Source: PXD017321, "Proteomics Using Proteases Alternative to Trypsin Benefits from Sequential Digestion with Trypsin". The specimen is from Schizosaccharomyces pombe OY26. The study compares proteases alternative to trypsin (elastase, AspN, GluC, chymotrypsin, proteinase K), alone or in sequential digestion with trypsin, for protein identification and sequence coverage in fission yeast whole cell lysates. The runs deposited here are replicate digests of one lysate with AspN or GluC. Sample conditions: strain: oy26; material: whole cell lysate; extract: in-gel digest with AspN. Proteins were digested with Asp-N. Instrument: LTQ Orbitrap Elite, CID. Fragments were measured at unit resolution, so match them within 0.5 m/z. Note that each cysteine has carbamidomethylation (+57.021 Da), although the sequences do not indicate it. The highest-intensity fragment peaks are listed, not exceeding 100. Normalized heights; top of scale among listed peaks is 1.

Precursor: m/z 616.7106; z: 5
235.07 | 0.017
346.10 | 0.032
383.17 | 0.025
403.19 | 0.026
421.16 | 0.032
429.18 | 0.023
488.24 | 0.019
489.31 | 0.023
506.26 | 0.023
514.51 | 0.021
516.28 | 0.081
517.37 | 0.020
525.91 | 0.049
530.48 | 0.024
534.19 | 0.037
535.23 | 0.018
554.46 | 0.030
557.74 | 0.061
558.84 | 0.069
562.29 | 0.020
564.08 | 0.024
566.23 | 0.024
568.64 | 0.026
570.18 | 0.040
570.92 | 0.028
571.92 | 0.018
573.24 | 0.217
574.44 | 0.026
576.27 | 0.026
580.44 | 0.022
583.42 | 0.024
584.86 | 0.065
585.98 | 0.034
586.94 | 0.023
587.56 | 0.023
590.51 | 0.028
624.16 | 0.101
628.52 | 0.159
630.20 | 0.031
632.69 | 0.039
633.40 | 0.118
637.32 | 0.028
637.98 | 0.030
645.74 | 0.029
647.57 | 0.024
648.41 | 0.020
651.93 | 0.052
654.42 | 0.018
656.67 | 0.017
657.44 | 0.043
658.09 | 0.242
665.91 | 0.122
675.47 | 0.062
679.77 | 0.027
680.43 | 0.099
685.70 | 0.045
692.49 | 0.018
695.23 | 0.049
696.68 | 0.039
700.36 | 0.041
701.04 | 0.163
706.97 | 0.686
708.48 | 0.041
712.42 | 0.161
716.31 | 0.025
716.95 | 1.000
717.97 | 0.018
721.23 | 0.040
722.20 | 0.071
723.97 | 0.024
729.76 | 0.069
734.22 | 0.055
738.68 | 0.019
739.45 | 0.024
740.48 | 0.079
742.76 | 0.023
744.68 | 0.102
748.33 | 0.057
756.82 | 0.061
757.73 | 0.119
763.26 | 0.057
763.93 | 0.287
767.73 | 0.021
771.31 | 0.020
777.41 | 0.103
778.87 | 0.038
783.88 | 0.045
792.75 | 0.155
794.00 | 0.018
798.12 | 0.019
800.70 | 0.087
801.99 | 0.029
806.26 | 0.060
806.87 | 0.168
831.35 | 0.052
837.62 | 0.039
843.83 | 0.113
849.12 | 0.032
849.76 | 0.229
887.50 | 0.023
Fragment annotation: 658.09: y_19 3+, 706.97: y_20 3+, 806.87: y_23 3+, 792.75: b_7, 849.76: b_8
Proposed sequence: DTFGIEEGLM[+15.9949]TTVHATTATQKTVDGPSKK
Estimated confidence: firm
Calculated monoisotopic mass: 3078.5179 Da; Error: -0.4 ppm; Explained intensity: 21%; Bond coverage: 5 of 28; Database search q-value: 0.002; Neutral mass: 3078.517 Da